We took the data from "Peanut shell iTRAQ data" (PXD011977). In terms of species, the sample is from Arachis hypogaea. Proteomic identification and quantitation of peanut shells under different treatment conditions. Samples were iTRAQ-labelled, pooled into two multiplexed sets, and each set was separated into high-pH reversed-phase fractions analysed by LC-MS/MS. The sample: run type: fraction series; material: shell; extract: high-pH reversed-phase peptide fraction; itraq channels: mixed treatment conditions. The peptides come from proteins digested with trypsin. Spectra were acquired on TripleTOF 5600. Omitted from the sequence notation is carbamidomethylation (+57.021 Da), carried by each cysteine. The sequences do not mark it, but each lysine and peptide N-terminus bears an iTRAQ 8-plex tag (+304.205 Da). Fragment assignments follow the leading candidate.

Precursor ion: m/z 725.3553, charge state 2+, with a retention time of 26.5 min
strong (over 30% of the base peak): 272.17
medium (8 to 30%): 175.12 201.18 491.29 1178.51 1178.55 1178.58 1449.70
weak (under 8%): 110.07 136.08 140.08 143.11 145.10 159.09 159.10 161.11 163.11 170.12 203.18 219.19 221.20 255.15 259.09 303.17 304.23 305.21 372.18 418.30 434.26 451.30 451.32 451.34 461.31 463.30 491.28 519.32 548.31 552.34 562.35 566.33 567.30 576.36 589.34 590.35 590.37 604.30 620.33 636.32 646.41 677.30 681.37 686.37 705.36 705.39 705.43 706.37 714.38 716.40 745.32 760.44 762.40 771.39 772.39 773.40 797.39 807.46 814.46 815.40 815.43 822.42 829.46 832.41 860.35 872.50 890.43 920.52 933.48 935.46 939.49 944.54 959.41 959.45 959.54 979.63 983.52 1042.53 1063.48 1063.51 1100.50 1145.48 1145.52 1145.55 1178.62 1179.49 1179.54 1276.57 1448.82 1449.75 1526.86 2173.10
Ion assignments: y2+ (272.17); p+ (1449.70); y1+ (175.12); b7+ (1178.55); b1+ (491.29); y2-NH3+ (255.15); tag ion (305.21); b3+ (705.39); imm W (159.09); y6+ (745.32); b6+ (1063.51); y8+ (959.41); a1+ (463.30); y7+ (860.35); b4+ (762.40)
Candidates:
1) WVDGWDDPR: 0.99
PTMs: only the fixed ones; Cleavages seen: 7 of 8; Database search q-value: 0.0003; Neutral mass: 1448.696 Da; Residues whose order the peaks leave open: W5-D6